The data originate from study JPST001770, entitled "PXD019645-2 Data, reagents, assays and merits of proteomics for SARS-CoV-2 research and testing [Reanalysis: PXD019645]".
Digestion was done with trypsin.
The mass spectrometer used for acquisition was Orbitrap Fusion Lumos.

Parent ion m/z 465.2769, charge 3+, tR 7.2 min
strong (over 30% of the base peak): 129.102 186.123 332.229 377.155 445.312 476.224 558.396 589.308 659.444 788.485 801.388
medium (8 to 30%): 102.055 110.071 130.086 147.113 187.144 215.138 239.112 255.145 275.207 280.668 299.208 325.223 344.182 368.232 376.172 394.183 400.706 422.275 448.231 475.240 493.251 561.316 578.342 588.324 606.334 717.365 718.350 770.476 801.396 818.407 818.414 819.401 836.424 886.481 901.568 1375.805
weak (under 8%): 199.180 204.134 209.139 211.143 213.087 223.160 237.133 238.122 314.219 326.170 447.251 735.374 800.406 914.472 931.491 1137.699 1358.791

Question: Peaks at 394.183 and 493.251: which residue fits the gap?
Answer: Measured gap 99.068 versus residue mass 99.068: a match to valine (V).

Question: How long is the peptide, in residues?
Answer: The peptide is 12 residues long.

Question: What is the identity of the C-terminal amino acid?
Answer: Lysine [K].

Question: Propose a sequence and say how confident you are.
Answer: QQHVIETLIGKK (confidence 0.99)

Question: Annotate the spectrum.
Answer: 102.055 is imm E, 110.071 is imm H, 129.102 is y1-H2O+, 130.086 is y1-NH3+, 147.113 is y1+, 186.123 is GK internal, 187.144 is TL-CO internal, 209.139 is HV-CO internal, 215.138 is TL internal, 223.160 is y4++, 237.133 is HV internal, 238.122 is b4-H2O++, 239.112 is b2-H2O+, 275.207 is y2+, 299.208 is IGK internal, 314.219 is y3-H2O+, 326.170 is IET-H2O internal, 332.229 is y3+, 344.182 is IET internal, 376.172 is b3-H2O+, 377.155 is b3-NH3+, 394.183 is b3+, 445.312 is y4+, 475.240 is b4-H2O+, 476.224 is b4-NH3+, 493.251 is b4+, 558.396 is y5+, 578.342 is a5+, 588.324 is b5-H2O+, 589.308 is b5-NH3+, 606.334 is b5+, 659.444 is y6+, 717.365 is b6-H2O+, 718.350 is b6-NH3+, 735.374 is b6+, 770.476 is y7-H2O+, 788.485 is y7+, 818.414 is b7-H2O+, 819.401 is b7-NH3+, 836.424 is b7+, 901.568 is y8+, 931.491 is b8-H2O+, 1137.699 is y10+

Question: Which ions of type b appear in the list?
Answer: b3, b4, b5, b6 and b7.

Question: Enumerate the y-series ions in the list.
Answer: y1, y2, y3, y4, y5, y6, y7, y8 and y10.

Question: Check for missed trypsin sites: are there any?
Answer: No cut occurred after K11, so the count is 1.